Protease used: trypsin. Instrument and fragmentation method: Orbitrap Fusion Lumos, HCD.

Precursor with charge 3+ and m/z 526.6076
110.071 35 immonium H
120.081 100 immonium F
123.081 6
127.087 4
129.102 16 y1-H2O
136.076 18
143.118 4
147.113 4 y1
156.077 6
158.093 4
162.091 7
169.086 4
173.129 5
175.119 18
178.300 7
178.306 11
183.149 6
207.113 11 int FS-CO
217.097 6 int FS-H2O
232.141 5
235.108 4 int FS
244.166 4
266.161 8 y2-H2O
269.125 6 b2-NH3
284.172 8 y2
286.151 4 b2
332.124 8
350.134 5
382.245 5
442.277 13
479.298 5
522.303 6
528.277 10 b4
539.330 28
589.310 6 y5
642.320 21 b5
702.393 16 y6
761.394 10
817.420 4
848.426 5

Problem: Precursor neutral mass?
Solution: Result 1576.801 Da; calc: (m/z − 1.00728) × 3.

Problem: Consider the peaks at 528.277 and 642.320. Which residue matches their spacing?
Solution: The residue matching the gap of 114.043 is asparagine (N), residue mass 114.043.

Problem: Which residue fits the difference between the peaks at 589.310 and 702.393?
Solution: The gap amounts to 113.083; the matching residue is leucine or isoleucine (L/I) at residue mass 113.084.

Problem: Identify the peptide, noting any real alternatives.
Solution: ERLENFSITGFHK (prob. 0.99)